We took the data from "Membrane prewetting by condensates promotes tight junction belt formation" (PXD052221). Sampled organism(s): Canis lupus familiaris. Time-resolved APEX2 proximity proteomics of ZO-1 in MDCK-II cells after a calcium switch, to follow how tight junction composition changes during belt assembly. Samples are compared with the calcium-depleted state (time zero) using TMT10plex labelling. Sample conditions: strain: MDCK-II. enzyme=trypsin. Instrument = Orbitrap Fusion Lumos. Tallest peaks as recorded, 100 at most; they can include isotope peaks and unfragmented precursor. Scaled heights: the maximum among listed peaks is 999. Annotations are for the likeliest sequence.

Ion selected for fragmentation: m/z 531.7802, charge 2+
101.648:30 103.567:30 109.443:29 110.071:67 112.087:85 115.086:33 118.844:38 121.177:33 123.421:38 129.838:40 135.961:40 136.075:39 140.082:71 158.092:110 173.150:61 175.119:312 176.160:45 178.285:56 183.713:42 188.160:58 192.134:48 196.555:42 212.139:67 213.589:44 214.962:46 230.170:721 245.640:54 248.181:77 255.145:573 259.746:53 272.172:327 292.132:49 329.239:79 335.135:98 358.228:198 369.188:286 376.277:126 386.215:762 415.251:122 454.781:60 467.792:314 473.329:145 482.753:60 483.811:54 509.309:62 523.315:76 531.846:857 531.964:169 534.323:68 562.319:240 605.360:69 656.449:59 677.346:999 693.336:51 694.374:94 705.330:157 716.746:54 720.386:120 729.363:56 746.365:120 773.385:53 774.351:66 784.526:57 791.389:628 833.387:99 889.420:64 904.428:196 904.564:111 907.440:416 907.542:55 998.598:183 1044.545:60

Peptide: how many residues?
It has 7 residues.

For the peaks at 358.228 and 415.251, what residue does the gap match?
The residue matching the gap of 57.023 is glycine (G), residue mass 57.021.

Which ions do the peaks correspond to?
175.12 y1 +R | 272.17 y2 +P | 386.22 y3 +N | 705.33 y6 +GFD | 358.23 b1 +[+229.1629]-Q | 415.25 b2 +G | 562.32 b3 +F | 677.35 b4 +D | 791.39 b5 +N | 158.09 y1-NH3 | 255.15 y2-NH3 | 369.19 y3-NH3 | 773.39 b5-H2O | 534.32 a3 | 112.09 imm R-NH3 | 230.17 tag ion

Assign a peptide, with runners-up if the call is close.
[+229.1629]-QGFDNPR
Assignment confidence: 99%

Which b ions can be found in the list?
b1, b2, b3, b4 and b5.